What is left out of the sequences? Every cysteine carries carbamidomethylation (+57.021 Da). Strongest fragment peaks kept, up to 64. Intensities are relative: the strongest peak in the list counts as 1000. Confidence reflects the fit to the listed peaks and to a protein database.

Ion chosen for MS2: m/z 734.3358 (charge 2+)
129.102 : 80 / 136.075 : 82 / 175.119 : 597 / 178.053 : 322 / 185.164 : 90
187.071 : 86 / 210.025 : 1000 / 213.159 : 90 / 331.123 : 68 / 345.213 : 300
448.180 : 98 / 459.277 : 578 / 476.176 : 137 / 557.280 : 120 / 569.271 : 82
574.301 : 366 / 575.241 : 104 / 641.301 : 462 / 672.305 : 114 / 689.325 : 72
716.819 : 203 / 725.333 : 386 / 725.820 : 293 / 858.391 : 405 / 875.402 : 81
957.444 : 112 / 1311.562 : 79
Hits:
- GEGSYVWDDAGRR	secure
PTMs: none
Calculated mass: 1466.6539 Da
Error: +2.2 ppm
Backbone bonds with an ion: 7 of 12
Protein match: Adenosylmethionine-8-amino-7-oxononanoate transaminase (RAM_40360, A0A9R0UCZ0)
Organism: Amycolatopsis mediterranei
Order taken from the database: G1-E2, G3-S4, Y5-V6, A10-R12
Labelled peaks:
129.102 : 80 <?> / 136.075 : 82 <imm. Y> / 175.119 : 597 <y1> / 178.053 : 322 <?> / 185.164 : 90 <?>
187.071 : 86 <b2> / 210.025 : 1000 <?> / 213.159 : 90 <?> / 331.123 : 68 <b4> / 345.213 : 300 <?>
448.180 : 98 <?> / 459.277 : 578 <y4> / 476.176 : 137 <b5-H2O> / 557.280 : 120 <y5-NH3> / 569.271 : 82 <y9++>
574.301 : 366 <y5> / 575.241 : 104 <b6-H2O> / 641.301 : 462 <y11++> / 672.305 : 114 <y6-NH3> / 689.325 : 72 <y6>
716.819 : 203 <?> / 725.333 : 386 <precursor-H2O++> / 725.820 : 293 <precursor-NH3++> / 858.391 : 405 <y7-NH3> / 875.402 : 81 <y7>
957.444 : 112 <y8-NH3> / 1311.562 : 79 <?>

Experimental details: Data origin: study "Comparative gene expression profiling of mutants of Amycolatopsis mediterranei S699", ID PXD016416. The sample analysed here came from Amycolatopsis mediterranei S699. Conditions of this sample: material: cells. Protease for the digest: trypsin. The instrument in this experiment was Q Exactive.